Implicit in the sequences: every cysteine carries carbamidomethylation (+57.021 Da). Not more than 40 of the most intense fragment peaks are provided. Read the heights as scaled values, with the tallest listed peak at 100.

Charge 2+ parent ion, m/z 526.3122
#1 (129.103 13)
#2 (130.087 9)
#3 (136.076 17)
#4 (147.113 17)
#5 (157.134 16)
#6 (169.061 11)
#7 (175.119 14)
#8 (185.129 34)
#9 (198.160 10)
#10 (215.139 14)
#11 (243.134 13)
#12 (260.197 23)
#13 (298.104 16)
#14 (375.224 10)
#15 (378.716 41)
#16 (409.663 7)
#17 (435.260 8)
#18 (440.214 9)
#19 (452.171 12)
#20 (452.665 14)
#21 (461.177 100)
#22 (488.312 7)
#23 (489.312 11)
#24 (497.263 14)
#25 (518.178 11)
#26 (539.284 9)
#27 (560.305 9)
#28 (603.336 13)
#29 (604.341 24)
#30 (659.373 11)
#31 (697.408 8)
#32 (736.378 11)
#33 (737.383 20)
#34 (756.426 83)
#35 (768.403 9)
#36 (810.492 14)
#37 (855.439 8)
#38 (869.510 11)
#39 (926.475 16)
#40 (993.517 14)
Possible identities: {"LELLGEHLK": "probable, 90%"}
PTMs: none; Elemental formula: C48H82N12O14; Monoisotopic mass: 1050.6073 Da; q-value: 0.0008; Precursor neutral mass: 1050.610 Da; Stretches of unproven order: L1-E2, L3-H7
Marked peaks: y1-H2O (129.103) | y1-NH3 (130.087) | y1 (147.113) | a2 (215.139) | b2 (243.134) | y2 (260.197)

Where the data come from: Source species: Moorella thermoacetica ATCC 39073. The sample: strain: ATCC 39073. Enzymatic digestion was performed using trypsin. Instrument = Orbitrap Fusion Lumos; fragmentation = HCD.